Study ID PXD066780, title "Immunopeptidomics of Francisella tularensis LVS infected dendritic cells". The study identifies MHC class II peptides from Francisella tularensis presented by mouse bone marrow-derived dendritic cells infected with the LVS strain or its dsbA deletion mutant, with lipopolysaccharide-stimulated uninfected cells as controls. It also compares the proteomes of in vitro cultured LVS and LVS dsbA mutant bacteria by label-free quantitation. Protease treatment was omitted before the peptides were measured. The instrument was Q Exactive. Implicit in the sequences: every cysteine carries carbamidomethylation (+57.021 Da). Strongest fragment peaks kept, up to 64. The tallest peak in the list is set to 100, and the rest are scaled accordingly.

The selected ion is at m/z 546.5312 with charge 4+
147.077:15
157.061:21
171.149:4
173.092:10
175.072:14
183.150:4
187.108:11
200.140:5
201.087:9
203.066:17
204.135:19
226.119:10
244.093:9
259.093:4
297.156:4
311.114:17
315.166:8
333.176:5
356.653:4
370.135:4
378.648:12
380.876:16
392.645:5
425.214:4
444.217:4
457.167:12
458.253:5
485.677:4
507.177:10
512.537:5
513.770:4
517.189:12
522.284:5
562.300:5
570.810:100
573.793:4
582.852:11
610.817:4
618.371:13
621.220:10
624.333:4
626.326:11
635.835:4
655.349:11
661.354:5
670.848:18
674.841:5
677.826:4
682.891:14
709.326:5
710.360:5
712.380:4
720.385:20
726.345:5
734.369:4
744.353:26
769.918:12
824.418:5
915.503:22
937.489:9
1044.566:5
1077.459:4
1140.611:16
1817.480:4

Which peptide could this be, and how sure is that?
SDQDAKVVAEPQAQRVQEGK 99%

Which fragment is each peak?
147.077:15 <unknown>
157.061:21 <unknown>
171.149:4 <unknown>
173.092:10 <internal-AE-CO>
175.072:14 <a2>
183.150:4 <unknown>
187.108:11 <y2-NH3>
200.140:5 <internal-AK>
201.087:9 <internal-AE>
203.066:17 <b2>
204.135:19 <y2>
226.119:10 <internal-PQ>
244.093:9 <internal-DQ>
259.093:4 <unknown>
297.156:4 <internal-PQA>
311.114:17 <unknown>
315.166:8 <y3-H2O>
333.176:5 <y3>
356.653:4 <unknown>
370.135:4 <unknown>
378.648:12 <unknown>
380.876:16 <y10+++>
392.645:5 <unknown>
425.214:4 <internal-PQAQ>
444.217:4 <unknown>
457.167:12 <unknown>
458.253:5 <y8++>
485.677:4 <unknown>
507.177:10 <unknown>
512.537:5 <unknown>
513.770:4 <y9-NH3++>
517.189:12 <b5>
522.284:5 <y9++>
562.300:5 <y10-NH3++>
570.810:100 <y10++>
573.793:4 <unknown>
582.852:11 <unknown>
610.817:4 <unknown>
618.371:13 <unknown>
621.220:10 <unknown>
624.333:4 <unknown>
626.326:11 <y11-H2O++>
635.835:4 <unknown>
655.349:11 <unknown>
661.354:5 <unknown>
670.848:18 <y12++>
674.841:5 <unknown>
677.826:4 <unknown>
682.891:14 <unknown>
709.326:5 <unknown>
710.360:5 <unknown>
712.380:4 <unknown>
720.385:20 <y13++>
726.345:5 <b7-H2O>
734.369:4 <unknown>
744.353:26 <b7>
769.918:12 <y14++>
824.418:5 <unknown>
915.503:22 <y8>
937.489:9 <unknown>
1044.566:5 <unknown>
1077.459:4 <unknown>
1140.611:16 <y10>
1817.480:4 <unknown>

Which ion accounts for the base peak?
m/z 570.810 is due to y10++, that is, the last 10 residues (PQAQRVQEGK), charge 2+.

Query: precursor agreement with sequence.
Calculated m/z: 546.5317; error: -1.0 ppm.